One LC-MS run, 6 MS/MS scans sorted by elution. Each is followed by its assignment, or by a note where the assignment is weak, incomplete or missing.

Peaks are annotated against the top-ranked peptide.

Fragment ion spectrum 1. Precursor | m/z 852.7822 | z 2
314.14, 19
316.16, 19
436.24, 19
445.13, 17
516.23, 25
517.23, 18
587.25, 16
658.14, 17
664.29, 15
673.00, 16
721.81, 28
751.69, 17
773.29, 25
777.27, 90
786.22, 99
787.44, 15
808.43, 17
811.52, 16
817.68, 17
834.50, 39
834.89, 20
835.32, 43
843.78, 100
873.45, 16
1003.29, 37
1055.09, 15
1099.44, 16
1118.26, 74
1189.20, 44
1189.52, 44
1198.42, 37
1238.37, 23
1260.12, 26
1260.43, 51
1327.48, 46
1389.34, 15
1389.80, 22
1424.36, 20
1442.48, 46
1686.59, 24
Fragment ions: y5 658.14, y6 773.29, y8 1003.29, y9 1118.26, y10 1189.20, y11 1260.43, y12 1389.34, b3 316.16, b4 445.13, b5 516.23, b6 587.25, b11 1198.42, b12 1327.48, b13 1442.48, precursor-H2O²⁺ 843.78
Candidates:
1. MALEAADDDDEEDED, carrying a sodium ion in place of a proton (+21.982 Da) at an undetermined site	0.90
Source protein: Large ribosomal subunit protein uL18 C-terminal eukaryotes domain-containing protein (AB1Y20_023237, A0AB34JFM4)

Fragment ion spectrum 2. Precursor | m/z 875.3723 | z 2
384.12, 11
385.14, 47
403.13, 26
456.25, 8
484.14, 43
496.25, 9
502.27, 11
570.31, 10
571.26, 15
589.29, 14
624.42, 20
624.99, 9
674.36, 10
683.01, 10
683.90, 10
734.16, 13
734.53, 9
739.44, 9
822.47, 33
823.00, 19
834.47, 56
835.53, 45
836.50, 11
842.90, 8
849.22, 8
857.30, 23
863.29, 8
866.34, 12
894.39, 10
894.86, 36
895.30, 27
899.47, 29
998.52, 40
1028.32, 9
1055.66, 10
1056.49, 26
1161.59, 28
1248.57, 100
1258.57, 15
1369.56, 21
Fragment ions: y4 496.25, y5 624.42, y6 739.44, y7 899.47, y8 998.52, y9 1161.59, y10 1248.57, y10²⁺ 624.99, y11²⁺ 674.36, b4 403.13, b5 502.27, b6 589.29, b12 1369.56, b4-H2O 385.14, b5-H2O 484.14, b6-H2O 571.26, precursor-H2O²⁺ 866.34
Candidates:
1. C[+39.9949]SATVSYVC[+57.0215]DKDSFK	0.70
2. anything else	0.30

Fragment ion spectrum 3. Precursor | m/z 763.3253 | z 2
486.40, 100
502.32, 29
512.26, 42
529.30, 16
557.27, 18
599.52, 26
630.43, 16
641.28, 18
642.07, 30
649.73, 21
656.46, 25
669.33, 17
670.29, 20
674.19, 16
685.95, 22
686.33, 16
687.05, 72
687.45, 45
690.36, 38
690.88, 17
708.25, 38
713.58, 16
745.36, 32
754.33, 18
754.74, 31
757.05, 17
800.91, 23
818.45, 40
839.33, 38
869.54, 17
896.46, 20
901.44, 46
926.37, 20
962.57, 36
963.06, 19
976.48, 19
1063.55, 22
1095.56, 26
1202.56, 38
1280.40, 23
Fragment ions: y5 502.32, y6 630.43, y7 687.45, y8 818.45, y10 976.48, y11 1063.55, y13²⁺ 641.28, b7 708.25, b8 839.33, b9 896.46, b11 1095.56, b13 1280.40, y7-NH3 670.29, b7-H2O 690.36, precursor-H2O²⁺ 754.74
Candidates:
1. C[+39.9949]TFASSAMGQANAAR	0.70
2. anything else	0.30

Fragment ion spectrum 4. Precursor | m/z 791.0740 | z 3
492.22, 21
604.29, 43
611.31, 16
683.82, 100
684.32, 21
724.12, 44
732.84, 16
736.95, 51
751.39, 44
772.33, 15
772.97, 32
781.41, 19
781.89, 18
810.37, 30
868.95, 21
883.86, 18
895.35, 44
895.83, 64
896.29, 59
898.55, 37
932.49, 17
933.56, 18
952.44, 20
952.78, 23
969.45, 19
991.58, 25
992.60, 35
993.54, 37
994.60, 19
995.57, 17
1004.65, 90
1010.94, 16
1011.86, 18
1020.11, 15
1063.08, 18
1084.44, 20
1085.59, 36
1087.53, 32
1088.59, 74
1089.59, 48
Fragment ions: y6 604.29, y7 751.39, y8 898.55, y9 969.45, y10 1084.44, y14²⁺ 683.82, y22²⁺ 1085.59, y22³⁺ 724.12, b9 933.56, b10 1004.65, b16²⁺ 736.95, b17²⁺ 810.37, b18²⁺ 883.86, b22²⁺ 1063.08, y9-NH3 952.44
Candidates:
1. SLPLRPAPTAPGGADAFFSEAAAR with an M+1 precursor	0.90
Chemical formula: C106H164N30O32; Intensity explained: 45%; Bond coverage: 9 of 23; Source protein: Enoyl-CoA hydratase (AB1Y20_015677, A0AB34K1H6)

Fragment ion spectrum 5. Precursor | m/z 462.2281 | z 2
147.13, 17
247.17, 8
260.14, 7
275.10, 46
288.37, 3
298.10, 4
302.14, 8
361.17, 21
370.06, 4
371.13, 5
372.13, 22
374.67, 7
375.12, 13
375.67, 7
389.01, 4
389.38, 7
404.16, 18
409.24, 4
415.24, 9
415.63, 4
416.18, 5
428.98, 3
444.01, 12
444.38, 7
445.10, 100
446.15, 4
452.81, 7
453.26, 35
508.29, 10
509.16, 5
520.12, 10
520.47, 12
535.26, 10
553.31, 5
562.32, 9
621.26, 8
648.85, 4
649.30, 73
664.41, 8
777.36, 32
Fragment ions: y1 147.13, y2 260.14, y3 389.38, y4 520.47, y5 649.30, y6²⁺ 374.67, b2 275.10, b3 404.16, b4 535.26, b5 664.41, b6 777.36, y3-NH3 372.13, a2 247.17, precursor-H2O²⁺ 453.26
Candidates:
1. [+27.9949]-FVEMEIK	0.90
Chemical formula: C42H66N8O13S; Mass error: -5.8 ppm; Intensity explained: 53%; Bond coverage: 6 of 6; Source protein: Uncharacterized protein (AB1Y20_013992, A0AB34IHB8)

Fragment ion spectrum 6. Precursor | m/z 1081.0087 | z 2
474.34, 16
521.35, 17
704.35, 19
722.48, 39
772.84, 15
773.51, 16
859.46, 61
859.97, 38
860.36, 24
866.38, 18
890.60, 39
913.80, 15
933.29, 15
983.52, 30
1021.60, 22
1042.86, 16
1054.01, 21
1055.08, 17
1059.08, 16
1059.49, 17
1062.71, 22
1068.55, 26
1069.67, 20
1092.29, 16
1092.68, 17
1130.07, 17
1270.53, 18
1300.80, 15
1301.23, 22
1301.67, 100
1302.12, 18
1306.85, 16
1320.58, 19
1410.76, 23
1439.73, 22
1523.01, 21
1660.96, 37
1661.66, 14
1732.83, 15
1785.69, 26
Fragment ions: y4 474.34, y6 704.35, y8 890.60, y9 1021.60, y10 1092.68, y12 1320.58, y15 1660.96, y16²⁺ 866.38, b10 1068.55, b12 1270.53, b17 1785.69, y14-H2O²⁺ 773.51, b14-NH3 1439.73, b10 iso1 1069.67
Candidates:
1. DALEAPNEDIAMSVDDVSIR with an M+1 precursor	0.90
Chemical formula: C89H146N24O36S; Intensity explained: 33%; Bond coverage: 9 of 19; Source protein: Annexin (AB1Y20_001796, A0AB34KEK0)

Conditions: Biological source: Prymnesium parvum. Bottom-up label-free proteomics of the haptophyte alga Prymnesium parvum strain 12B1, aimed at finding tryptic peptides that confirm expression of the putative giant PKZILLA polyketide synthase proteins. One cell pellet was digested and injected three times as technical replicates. Cleaved with trypsin. Setup: Orbitrap Fusion, CID. Expect fragment mass errors of up to 0.5 m/z.